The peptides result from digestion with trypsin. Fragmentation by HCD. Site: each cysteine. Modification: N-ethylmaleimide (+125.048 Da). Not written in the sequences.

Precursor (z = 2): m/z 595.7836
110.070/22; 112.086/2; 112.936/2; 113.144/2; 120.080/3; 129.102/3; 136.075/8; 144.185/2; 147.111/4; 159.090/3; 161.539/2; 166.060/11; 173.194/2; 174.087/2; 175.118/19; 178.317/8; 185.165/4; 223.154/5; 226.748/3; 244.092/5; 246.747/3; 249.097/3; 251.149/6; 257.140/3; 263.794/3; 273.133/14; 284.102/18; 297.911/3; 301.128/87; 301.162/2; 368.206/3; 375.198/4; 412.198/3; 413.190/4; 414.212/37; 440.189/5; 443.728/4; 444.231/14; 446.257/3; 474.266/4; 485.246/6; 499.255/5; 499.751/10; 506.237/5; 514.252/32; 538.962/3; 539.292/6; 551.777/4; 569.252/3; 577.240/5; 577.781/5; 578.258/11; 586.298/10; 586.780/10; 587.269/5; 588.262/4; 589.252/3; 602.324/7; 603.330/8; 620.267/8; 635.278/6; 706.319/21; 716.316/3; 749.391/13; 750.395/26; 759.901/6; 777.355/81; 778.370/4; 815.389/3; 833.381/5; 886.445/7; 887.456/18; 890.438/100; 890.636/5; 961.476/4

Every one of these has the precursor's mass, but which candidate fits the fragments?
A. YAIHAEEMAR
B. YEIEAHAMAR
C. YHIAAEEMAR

Answer: C

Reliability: near certain
Ions assigned:
imm H: 110.07
imm R-NH3: 112.09
imm Y: 136.08
y1: 175.12
HI-CO internal: 223.15
HI internal: 251.15
a2: 273.13
b2: 301.13
b3: 414.21
b4: 485.25
y4: 506.24
y9(2+): 514.25
precursor-H2O(2+): 586.78
precursor-NH3(2+): 587.27
y5: 635.28
y6: 706.32
y7: 777.36
y8: 890.44